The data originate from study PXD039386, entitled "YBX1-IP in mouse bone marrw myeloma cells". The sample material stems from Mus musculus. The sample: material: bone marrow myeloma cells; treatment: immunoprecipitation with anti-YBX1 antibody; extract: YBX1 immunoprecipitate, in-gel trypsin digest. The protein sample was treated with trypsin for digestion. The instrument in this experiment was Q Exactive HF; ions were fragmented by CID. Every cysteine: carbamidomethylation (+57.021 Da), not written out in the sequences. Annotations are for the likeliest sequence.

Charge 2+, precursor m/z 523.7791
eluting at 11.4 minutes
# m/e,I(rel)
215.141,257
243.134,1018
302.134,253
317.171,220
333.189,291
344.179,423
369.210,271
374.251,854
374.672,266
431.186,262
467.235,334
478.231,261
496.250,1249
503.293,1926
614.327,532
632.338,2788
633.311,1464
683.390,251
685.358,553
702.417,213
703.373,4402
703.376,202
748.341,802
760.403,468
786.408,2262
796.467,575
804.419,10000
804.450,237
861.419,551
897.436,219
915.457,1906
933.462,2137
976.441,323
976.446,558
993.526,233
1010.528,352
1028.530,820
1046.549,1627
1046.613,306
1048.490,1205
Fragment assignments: 804.42 [y7], 703.37 [y6], 632.34 [y5], 786.41 [y7-18], 933.46 [y8], 503.29 [y4], 915.46 [y8-18], 1046.55 [precursor], 243.13 [b2], 374.25 [y3], 685.36 [y6-18], 614.33 [y5-18], 344.18 [b3], 467.24 [y8(2+)], 215.14 [a2], 302.13 [int. ETA]
Possible sequences: {"LETAEEAKR": "near certain"}
Modified residues: none; Calculated mass: 1045.5404 Da; Precursor mass error: +3.1 ppm; Protein: Myosin-9 (Myh9, Q8VDD5); Organism: Mus musculus; Neutral mass: 1045.544 Da; Cleavage: one end was not made by the enzyme; Stretches of unproven order: A7-R9